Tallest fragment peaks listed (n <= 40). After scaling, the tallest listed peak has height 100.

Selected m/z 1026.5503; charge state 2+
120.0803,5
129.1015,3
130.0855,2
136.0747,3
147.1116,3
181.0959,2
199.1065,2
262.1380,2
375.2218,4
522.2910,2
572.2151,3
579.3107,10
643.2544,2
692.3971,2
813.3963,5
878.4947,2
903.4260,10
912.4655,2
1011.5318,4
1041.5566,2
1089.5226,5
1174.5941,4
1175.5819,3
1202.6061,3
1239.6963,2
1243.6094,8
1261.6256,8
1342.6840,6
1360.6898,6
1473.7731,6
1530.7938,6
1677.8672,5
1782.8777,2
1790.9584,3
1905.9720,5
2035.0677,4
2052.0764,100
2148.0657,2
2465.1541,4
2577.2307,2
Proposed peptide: IRHYAGDVVYSVIGFIDK, 99%
Modifications: none
Molecular formula: C96H146N24O26
Error: +1.0 ppm
Bond coverage: 12 of 17
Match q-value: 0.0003
Protein match: Unconventional myosin-Id (MYO1D, O94832)
Neutral mass: 2051.086 Da
Order taken from the database: I1-R2, H3-D7
Peak annotations: {"120.08": "immonium F", "129.10": "y1-H2O", "130.09": "y1-NH3", "136.07": "immonium Y", "147.11": "y1", "262.14": "y2", "375.22": "y3", "522.29": "y4", "579.31": "y5", "692.40": "y6", "813.40": "b7", "878.49": "y8", "912.47": "b8", "1011.53": "b9", "1041.56": "y9", "1174.59": "b10", "1239.70": "y11", "1243.61": "b11-H2O", "1261.63": "b11", "1342.68": "b12-H2O", "1360.69": "b12", "1473.77": "b13", "1530.79": "b14", "1677.87": "b15", "1782.88": "y16", "1790.96": "b16", "1905.97": "b17", "2052.08": "p"}

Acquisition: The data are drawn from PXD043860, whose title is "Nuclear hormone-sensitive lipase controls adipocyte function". Species: Homo sapiens. Digested with trypsin. Tandem mass spectra were obtained on Q Exactive. Fragment m/z values are singly charged equivalents where a charge could be assigned, and as recorded otherwise.